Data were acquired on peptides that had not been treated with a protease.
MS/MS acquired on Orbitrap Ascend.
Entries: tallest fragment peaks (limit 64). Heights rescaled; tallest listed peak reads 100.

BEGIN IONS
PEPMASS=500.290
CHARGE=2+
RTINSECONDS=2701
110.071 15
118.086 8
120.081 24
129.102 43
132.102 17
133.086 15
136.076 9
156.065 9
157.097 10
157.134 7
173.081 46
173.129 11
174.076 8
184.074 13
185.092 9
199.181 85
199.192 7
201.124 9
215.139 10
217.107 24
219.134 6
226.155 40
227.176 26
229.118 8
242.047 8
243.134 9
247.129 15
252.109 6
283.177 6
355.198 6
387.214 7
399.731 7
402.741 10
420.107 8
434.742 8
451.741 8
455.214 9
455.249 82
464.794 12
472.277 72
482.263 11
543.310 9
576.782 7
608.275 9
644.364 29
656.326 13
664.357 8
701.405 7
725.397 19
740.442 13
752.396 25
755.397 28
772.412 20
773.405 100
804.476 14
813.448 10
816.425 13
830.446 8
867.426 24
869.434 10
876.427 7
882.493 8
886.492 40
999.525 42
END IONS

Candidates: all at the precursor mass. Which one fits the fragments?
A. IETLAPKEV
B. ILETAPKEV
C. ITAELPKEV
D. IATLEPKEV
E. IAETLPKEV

Option B: ILETAPKEV. Count of matched b and y ions: 7 for A, 9 for B, 6 for C, 5 for D and 5 for E.

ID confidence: 99%
Fragment ions:
| m/z | ion |
|---|---|
| 118.086 | y_1 |
| 247.129 | y_2 |
| 472.277 | y_4 |
| 543.310 | y_5 |
| 644.364 | y_6 |
| 773.405 | y_7 |
| 886.492 | y_8 |
| 227.176 | b_2 |
| 882.493 | b_8 |
| 229.118 | y_2-H2O |
| 455.249 | y_4-NH3 |
| 755.397 | y_7-H2O |
| 434.742 | y_8-H2O^2 |
| 199.181 | a_2 |
| 215.139 | internal-LE-CO |
| 226.155 | internal-PK |
| 243.134 | internal-LE |
| 355.198 | internal-PKE |